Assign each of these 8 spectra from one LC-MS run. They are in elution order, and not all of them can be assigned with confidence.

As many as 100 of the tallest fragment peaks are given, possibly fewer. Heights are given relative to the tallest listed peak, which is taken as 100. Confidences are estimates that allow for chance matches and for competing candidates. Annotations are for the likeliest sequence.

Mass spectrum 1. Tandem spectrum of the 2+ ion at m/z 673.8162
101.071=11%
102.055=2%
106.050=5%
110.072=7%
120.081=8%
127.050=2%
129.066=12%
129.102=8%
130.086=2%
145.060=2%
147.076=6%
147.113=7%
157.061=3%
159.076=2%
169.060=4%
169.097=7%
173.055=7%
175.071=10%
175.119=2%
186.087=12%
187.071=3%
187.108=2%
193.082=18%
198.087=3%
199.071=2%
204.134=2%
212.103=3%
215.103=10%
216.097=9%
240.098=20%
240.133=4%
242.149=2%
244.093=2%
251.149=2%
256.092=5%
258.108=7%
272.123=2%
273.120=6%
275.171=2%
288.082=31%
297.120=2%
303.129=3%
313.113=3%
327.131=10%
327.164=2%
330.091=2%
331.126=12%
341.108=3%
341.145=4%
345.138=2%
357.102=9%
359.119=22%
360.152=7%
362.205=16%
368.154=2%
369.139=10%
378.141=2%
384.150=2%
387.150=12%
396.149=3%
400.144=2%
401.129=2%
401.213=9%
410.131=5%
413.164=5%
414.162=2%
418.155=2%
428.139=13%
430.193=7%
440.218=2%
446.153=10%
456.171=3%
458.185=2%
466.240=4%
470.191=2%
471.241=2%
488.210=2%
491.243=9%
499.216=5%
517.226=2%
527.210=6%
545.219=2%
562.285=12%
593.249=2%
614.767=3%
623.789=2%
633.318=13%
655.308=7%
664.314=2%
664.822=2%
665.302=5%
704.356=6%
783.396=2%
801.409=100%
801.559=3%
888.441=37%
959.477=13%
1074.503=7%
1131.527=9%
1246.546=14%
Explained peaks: y1 +K = 147.11 | y2 +G = 204.13 | y8++ = 401.21 | b2 +QE = 258.11 | b3 +E = 387.15 | b5 +SA = 545.22 | y1-H2O = 129.10 | y1-NH3 = 130.09 | y2-NH3 = 187.11 | y10-H2O++ = 471.24 | b2-H2O = 240.10 | b3-H2O = 369.14 | b4-H2O = 456.17 | b5-H2O = 527.21 | a1 = 101.07 | a5 = 517.23 | prec-H2O++ = 664.31 | internal-SADA = 345.14 | imm(E) = 102.06 | prec-H2O++ isotope = 664.82
Peptide call: QEESADARAPSGK isolated at M+1 (confidence 50%)

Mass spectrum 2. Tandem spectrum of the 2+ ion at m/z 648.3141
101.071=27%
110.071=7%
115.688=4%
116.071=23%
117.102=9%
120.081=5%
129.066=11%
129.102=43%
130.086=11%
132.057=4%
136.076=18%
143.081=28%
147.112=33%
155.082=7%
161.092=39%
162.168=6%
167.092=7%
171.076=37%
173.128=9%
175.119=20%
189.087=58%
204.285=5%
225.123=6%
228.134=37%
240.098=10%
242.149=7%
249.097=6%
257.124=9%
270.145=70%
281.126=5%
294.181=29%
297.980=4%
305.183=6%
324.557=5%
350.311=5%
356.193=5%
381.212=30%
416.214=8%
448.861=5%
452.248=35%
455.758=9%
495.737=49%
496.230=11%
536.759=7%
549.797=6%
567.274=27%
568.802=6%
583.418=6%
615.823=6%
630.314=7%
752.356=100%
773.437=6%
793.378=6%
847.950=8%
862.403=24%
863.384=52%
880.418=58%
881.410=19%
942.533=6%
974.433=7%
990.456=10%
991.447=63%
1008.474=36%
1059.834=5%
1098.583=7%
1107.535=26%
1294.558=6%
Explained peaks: y1 +K = 147.11 | y2 +F = 294.18 | y3 +S = 381.21 | y4 +A = 452.25 | y5 +D = 567.27 | y7 +GQ = 752.36 | y8 +Q = 880.42 | y9 +Q = 1008.47 | y10 +V = 1107.54 | b2 +ST = 189.09 | b4 +VQ = 416.21 | y1-H2O = 129.10 | y1-NH3 = 130.09 | y8-H2O = 862.40 | y8-NH3 = 863.38 | y9-H2O = 990.46 | y9-NH3 = 991.45 | y9-H2O++ = 495.74 | y9-NH3++ = 496.23 | b2-H2O = 171.08 | b3-H2O = 270.15 | a2 = 161.09 | internal-VQ = 228.13 | internal-QQ = 257.12 | internal-VQQ = 356.19 | imm(Q) = 101.07 | imm(F) = 120.08
Peptide call: STVQQGQDASFK (confidence 99%)
From protein: Basement membrane-specific heparan sulfate proteoglycan core protein (HSPG2, P98160)
Position in protein: 3031-3042

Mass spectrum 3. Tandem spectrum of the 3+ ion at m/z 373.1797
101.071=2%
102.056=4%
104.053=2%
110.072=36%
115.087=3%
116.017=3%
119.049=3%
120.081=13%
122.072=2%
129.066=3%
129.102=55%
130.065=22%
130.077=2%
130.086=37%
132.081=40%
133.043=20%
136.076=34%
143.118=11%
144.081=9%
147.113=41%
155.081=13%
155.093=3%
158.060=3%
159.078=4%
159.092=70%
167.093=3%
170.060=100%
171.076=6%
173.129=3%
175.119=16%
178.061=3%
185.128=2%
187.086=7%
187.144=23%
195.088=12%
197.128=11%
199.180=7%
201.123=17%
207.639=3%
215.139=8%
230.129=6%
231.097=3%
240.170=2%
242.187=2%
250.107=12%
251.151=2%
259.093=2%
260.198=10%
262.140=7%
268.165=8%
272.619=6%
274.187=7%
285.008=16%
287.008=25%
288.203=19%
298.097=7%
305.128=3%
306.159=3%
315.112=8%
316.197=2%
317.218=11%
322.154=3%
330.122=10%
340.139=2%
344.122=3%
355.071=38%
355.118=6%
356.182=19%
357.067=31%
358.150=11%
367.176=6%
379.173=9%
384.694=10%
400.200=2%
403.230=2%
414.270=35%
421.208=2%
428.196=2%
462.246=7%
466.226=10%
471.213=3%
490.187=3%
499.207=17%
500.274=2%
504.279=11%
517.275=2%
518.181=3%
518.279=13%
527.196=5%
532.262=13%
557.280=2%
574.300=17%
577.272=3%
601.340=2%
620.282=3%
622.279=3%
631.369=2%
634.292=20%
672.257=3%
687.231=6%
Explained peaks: y1 +K = 147.11 | y2 +L = 260.20 | y3 +G = 317.22 | y4 +P = 414.27 | y4++ = 207.64 | y5 +C[Carbamidomethyl] = 574.30 | y6++ +H = 356.18 | y7++ +G = 384.69 | y8++ +Y = 466.23 | b4++ = 272.62 | y1-H2O = 129.10 | y1-NH3 = 130.09 | y2-H2O = 242.19 | y5-NH3 = 557.28 | a2 = 322.15 | a3 = 379.17 | prec-H2O+++ = 367.18 | internal-PGL = 268.17 | internal-C[Carbamidomethyl]PG = 315.11 | internal-GHC[Carbamidomethyl] = 355.12 | internal-YGH = 358.15 | internal-C[Carbamidomethyl]PGL = 428.20 | internal-YGHC[Carbamidomethyl] = 518.18 | imm(H) = 110.07 | imm(C(cam)) = 133.04 | imm(Y) = 136.08 | imm(W) = 159.09
Peptide call: WYGHC[Carbamidomethyl]PGLK (confidence 99%)
From protein: Pyruvate dehydrogenase E1 component subunit beta, mitochondrial (PDHB, P11177)
Position in protein: 165-173

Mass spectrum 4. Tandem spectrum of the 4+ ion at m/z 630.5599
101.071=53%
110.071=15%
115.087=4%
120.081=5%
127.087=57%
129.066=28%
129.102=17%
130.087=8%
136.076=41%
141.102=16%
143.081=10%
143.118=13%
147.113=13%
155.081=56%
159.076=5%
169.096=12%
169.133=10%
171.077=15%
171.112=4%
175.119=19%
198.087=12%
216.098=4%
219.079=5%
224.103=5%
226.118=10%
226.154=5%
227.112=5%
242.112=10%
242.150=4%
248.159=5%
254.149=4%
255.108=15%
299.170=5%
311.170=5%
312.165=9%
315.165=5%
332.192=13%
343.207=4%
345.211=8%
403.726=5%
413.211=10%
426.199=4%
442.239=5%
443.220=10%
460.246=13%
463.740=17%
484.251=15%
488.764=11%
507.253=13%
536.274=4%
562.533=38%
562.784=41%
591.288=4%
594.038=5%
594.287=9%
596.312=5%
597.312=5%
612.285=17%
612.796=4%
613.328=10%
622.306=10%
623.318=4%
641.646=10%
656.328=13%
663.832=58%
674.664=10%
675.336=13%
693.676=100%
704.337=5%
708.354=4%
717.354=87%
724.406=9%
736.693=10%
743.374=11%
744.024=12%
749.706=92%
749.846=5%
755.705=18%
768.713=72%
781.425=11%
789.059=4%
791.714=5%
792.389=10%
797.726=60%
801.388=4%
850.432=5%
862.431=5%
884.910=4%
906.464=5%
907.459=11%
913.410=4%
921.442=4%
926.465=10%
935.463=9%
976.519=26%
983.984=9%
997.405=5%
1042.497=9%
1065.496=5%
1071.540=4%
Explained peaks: y1 +R = 175.12 | y10 = 1042.50 | y13++ +AGR = 663.83 | y15++ +GD = 749.85 | y19+++ = 641.65 | y20+++ +V = 674.66 | y21+++ +G = 693.68 | y22+++ +A = 717.35 | y23+++ +P = 749.71 | y24+++ +G = 768.71 | y25+++ +S = 797.73 | b2 +GA = 129.07 | b3 +S = 216.10 | y3-NH3 = 312.17 | y11-NH3++ = 591.29 | b3-H2O = 198.09 | b4-H2O = 255.11 | a2 = 101.07 | internal-GP-CO = 127.09 | internal-PA-CO = 141.10 | internal-P[Oxidation]G-CO = 143.08 | internal-GL-CO = 143.12 | internal-GP = 155.08 | internal-AS = 159.08 | internal-PA = 169.10 | internal-P[Oxidation]G = 171.08 | internal-GL = 171.11 | internal-SGP-H2O = 224.10 | internal-GPA = 226.12 | internal-SGP = 242.11
Peptide call: GASGPAGVRGPNGDAGRP[Oxidation]GEP[Oxidation]GLMGPR (confidence 60%); else GASGPAGVRGPNGDAGRP[Oxidation]GEPGLM[Oxidation]GPR (confidence 10%)
The peaks do not settle the modification site.

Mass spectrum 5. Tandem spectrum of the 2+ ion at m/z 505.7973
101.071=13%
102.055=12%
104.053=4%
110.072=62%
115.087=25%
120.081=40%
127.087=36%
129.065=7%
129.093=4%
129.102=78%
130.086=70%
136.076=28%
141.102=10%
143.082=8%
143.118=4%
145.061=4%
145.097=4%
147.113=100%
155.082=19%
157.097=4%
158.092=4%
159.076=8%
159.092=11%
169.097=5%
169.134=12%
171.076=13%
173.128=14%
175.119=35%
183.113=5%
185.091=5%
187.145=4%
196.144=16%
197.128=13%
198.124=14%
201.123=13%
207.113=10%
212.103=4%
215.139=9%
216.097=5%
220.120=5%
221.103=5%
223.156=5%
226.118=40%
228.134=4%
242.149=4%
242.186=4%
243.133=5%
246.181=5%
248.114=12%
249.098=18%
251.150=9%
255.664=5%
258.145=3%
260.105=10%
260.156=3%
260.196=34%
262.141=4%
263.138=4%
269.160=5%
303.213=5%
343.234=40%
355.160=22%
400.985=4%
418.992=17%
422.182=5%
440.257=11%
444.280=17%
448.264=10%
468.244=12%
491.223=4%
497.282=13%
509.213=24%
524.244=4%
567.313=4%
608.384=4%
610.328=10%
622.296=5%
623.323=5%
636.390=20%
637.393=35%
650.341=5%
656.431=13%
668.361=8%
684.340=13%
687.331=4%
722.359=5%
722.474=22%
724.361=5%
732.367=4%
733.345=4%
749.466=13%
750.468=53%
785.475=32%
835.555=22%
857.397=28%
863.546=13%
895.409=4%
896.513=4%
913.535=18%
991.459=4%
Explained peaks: y1 +K = 147.11 | y2 +V = 246.18 | y3 +P = 343.23 | y4 +T = 444.28 | y6 +LV = 656.43 | y7 +E = 785.48 | y8 +Q = 913.54 | b2 +PQ = 226.12 | b3 +E = 355.16 | b4 +L = 468.24 | b5 +V = 567.31 | b6 +T = 668.36 | y1-H2O = 129.10 | y1-NH3 = 130.09 | y8-NH3 = 896.51 | y8-H2O++ = 448.26 | a2 = 198.12 | prec-NH3++ = 497.28 | imm(Q) = 101.07 | imm(E) = 102.06
Peptide call: PQELVTPVK (confidence 99%)
From protein: Inositol 1,4,5-trisphosphate-gated calcium channel ITPR3 (ITPR3, Q14573)
Position in protein: 790-798

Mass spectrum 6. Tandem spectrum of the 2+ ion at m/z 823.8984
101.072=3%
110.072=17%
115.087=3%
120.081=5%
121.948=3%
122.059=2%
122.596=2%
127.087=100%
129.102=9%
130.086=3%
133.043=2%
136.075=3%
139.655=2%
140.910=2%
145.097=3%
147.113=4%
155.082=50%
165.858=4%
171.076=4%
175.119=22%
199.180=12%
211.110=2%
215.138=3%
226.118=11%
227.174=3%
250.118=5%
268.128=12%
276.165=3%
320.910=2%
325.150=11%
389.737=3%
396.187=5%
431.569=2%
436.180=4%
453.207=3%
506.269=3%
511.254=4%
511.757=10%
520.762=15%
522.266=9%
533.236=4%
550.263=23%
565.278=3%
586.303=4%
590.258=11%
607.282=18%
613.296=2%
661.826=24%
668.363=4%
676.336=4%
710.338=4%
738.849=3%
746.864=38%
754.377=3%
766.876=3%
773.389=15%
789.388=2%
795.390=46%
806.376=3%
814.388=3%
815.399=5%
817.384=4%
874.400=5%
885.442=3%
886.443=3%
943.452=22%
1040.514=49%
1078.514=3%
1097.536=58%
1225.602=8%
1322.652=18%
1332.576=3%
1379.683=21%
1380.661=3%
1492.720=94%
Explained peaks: y1 +R = 175.12 | y4 +PSF = 506.27 | y6 +P[Oxidation]G = 676.34 | y7 +P = 773.39 | y9 +P[Oxidation]G = 943.45 | y10 +P = 1040.51 | y10++ = 520.76 | y11 +G = 1097.54 | y12 +Q = 1225.60 | y12++ = 613.30 | y13 +P = 1322.65 | y13++ = 661.83 | y14 +G = 1379.68 | y15 +P[Oxidation] = 1492.72 | y15++ = 746.86 | y16++ +P = 795.39 | b2 +GP = 155.08 | b3 +P[Oxidation] = 268.13 | b4 +G = 325.15 | b6 +PQ = 550.26 | b7 +G = 607.28 | b9 +PP[Oxidation] = 817.38 | b10 +G = 874.40 | y10-H2O++ = 511.76 | b3-H2O = 250.12 | b6-NH3 = 533.24 | b7-NH3 = 590.26 | a2 = 127.09 | a6 = 522.27 | a9 = 789.39 | prec-NH3++ = 815.40 | internal-P[Oxidation]G = 171.08 | internal-PP[Oxidation] = 211.11 | internal-PQ = 226.12 | internal-P[Oxidation]GPQ = 396.19 | internal-P[Oxidation]GPQG = 453.21 | imm(Q) = 101.07 | imm(F) = 120.08
Peptide call: GPP[Oxidation]GPQGPP[Oxidation]GPP[Oxidation]GPSFR (confidence 65%); else GPP[Oxidation]GPQGPP[Oxidation]GPPGP[Oxidation]SFR (confidence 10%)
The peaks do not settle the modification site.

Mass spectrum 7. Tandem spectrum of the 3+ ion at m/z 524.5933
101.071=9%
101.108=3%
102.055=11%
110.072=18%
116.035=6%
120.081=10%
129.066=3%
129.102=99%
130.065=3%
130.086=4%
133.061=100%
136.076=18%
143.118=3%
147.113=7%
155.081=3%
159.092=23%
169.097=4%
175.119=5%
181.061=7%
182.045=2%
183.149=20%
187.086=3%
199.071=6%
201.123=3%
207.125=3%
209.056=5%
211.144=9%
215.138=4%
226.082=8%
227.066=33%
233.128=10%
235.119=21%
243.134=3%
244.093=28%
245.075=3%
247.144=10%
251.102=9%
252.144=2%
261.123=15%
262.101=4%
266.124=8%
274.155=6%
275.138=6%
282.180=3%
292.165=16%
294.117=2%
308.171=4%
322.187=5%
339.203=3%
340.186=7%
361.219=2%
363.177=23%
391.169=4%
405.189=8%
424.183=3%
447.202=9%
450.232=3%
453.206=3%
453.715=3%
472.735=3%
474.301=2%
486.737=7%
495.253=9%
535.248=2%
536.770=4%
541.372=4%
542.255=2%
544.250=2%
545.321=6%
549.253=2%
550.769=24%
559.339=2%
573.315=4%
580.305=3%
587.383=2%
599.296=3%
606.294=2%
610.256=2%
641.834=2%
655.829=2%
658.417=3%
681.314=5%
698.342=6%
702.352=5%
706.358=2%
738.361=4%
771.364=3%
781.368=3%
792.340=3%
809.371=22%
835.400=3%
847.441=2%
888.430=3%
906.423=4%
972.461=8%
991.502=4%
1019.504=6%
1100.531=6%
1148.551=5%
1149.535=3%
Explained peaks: y1 +N = 133.06 | y2 +E = 262.10 | b2 +KY = 292.17 | b5 +PYW = 738.36 | b7 +PH = 972.46 | b7++ = 486.74 | b8 +Q = 1100.53 | b8++ = 550.77 | b9++ +P = 599.30 | b10++ +I = 655.83 | y1-NH3 = 116.04 | y2-H2O = 244.09 | y2-NH3 = 245.08 | b2-H2O = 274.16 | b2-NH3 = 275.14 | b4-NH3 = 535.25 | b8-NH3++ = 542.26 | a1 = 101.11 | a3 = 361.22 | internal-QPI = 339.20 | internal-PIE = 340.19 | internal-PHQ = 363.18 | internal-YPY = 424.18 | internal-PYW = 447.20 | internal-WPHQ = 549.25 | internal-PHQPI = 573.32 | internal-PYWPH = 681.31 | internal-PHQPIE = 702.35 | internal-PYWPHQ = 809.37 | imm(Q) = 101.07 | imm(E) = 102.06 | imm(H) = 110.07 | imm(Y) = 136.08 | imm(W) = 159.09
Peptide call: KYPYWPHQPIEN (confidence 99%)
From protein: ATP synthase peripheral stalk subunit d, mitochondrial (ATP5PD, O75947)
Position in protein: 149-160

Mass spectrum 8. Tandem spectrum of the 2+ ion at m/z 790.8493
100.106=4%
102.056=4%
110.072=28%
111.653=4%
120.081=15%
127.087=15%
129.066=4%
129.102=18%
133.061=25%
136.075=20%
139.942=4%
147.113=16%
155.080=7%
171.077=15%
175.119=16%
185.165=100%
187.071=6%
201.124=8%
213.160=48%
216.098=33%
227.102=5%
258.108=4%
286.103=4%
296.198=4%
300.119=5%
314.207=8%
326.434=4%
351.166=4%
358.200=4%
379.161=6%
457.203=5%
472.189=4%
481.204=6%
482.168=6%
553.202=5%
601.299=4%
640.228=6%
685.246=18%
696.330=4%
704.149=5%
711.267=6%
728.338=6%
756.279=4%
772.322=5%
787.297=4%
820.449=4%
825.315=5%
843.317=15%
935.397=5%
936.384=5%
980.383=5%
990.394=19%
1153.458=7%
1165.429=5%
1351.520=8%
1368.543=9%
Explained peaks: y1 +N = 133.06 | y6 = 685.25 | y7 +A = 756.28 | y8 +S = 843.32 | y9 +F = 990.39 | y10 +Y = 1153.46 | y12 +TN = 1368.54 | b2 +IV = 213.16 | b3 +T = 314.21 | y2-NH3 = 187.07 | y8-H2O = 825.32 | y12-NH3 = 1351.52 | b3-H2O = 296.20 | a2 = 185.17 | internal-VT = 201.12 | internal-TN = 216.10 | internal-TNY = 379.16 | imm(H) = 110.07 | imm(F) = 120.08 | imm(Y) = 136.08
Peptide call: IVTNYFSAHDNDAN (confidence 99%)
From protein: Coagulation factor XIII A chain (F13A1, P00488)
Position in protein: 335-348

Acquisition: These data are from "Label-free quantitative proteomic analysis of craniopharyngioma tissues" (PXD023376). The sample was obtained from Homo sapiens. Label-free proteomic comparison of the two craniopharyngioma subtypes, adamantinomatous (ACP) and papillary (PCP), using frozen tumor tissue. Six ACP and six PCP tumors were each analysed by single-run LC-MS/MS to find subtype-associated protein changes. Frozen tumor tissue digested with trypsin; label-free nanoLC-MS/MS on Ultimate 3000 RSLC with EASY-Spray C18 50 cm column coupled to Q Exactive Plus, data-dependent top-15 HCD acquisition. Conditions of this sample: material: tumor tissue; clinical group: papillary craniopharyngioma. The digest was prepared with trypsin. Setup: Q Exactive Plus, HCD.